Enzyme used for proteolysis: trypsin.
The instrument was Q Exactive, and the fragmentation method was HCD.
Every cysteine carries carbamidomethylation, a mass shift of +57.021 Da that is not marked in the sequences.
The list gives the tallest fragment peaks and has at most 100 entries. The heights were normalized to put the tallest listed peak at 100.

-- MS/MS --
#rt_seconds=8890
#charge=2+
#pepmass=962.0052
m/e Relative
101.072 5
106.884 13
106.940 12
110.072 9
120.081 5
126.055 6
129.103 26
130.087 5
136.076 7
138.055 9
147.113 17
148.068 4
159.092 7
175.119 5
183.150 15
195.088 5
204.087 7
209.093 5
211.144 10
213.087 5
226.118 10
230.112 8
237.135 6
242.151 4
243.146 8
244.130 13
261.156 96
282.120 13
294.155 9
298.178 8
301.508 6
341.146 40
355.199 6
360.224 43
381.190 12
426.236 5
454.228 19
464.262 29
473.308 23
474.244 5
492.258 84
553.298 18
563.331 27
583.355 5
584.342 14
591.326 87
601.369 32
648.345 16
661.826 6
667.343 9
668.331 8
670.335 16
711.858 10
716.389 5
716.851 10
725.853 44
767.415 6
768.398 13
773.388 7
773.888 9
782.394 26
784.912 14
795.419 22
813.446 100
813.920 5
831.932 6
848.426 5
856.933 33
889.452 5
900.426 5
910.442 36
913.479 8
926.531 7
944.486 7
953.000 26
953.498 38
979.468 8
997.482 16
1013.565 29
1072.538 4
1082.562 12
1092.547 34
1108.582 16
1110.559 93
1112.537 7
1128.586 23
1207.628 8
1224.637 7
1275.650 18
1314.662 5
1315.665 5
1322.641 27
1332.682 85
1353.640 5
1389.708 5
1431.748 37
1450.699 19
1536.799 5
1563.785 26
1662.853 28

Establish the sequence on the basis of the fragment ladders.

From precursor m/z 962.0052 and charge 2+, the neutral mass comes to 1921.996 Da.

y ladder (C-terminus first), start = water + proton (19.018):
y1 147.113: +128.095 = K
y2 261.156: +114.043 = N
y3 360.224: +99.068 = V
y4 473.308: +113.084 = L/I
y5 601.369: +128.061 = Q
y6 716.389: +115.020 = D
y7 813.446: +97.057 = P
y8 926.531: +113.085 = L/I
y9 1013.565: +87.034 = S
y10 1128.586: +115.021 = D
y11 1275.650: +147.064 = F
y12 1332.682: +57.032 = G
y13 1431.748: +99.066 = V
Remaining mass between the last y ion and MH+: 491.26 = a gap, not read here

Here is the b series, read from the N-terminus and starting from a proton (1.007):
b2 211.144: +210.137 = possibly L/I + P
b3 298.178: +87.034 = S
b4 355.199: +57.021 = G
b5 492.258: +137.059 = H
b6 591.326: +99.068 = V
b7 648.345: +57.019 = G
b8 795.419: +147.074 = F
b9 910.442: +115.023 = D
b10 997.482: +87.040 = S
b11 1110.559: +113.077 = L/I
b13 1322.641: +212.082 = possibly D + P
b14 1450.699: +128.058 = Q
b15 1563.785: +113.086 = L/I
b16 1662.853: +99.068 = V
Taking water and the last b ion from MH+ leaves 242.14 = possibly E + L/I, or K + N

Result: [210.137]SGHVGFDSLPDQLVNK, incomplete where a mass is shown. Any L could be I.

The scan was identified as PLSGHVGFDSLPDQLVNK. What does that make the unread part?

210.137 = PL (calculated 210.137)
Whole peptide: calculated 1921.990 Da, measured 1921.996.

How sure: very strong
Ions assigned:
147.113: y1
261.156: y2
360.224: y3
473.308: y4
601.369: y5
716.389: y6
813.446: y7
926.531: y8
1013.565: y9
1128.586: y10
1275.650: y11
1332.682: y12
1431.748: y13
784.912: y14++
856.933: y16++
913.479: y17++
211.144: b2
298.178: b3
355.199: b4
492.258: b5
591.326: b6
648.345: b7
795.419: b8
910.442: b9
997.482: b10
1110.559: b11
1322.641: b13
661.826: b13++
1450.699: b14
725.853: b14++
1563.785: b15
782.394: b15++
1662.853: b16
831.932: b16++
129.103: y1-H2O
130.087: y1-NH3
243.146: y2-H2O
244.130: y2-NH3
584.342: y5-NH3
1314.662: y12-H2O
1315.665: y12-NH3
848.426: y16-NH3++
474.244: b5-H2O
979.468: b10-H2O
1092.547: b11-H2O
716.851: b14-H2O++
773.388: b15-H2O++
773.888: b15-NH3++
183.150: a2
464.262: a5
563.331: a6
1082.562: a11
953.000: parent-H2O++
953.498: parent-NH3++
195.088: int. GH
213.087: int. PD
237.135: int. HV
242.151: int. QL
282.120: int. SGH
294.155: int. GHV
341.146: int. PDQ
381.190: int. SGHV
454.228: int. LPDQ
553.298: int. PDQLV
667.343: int. PDQLVN
101.072: imm Q
110.072: imm H
120.081: imm F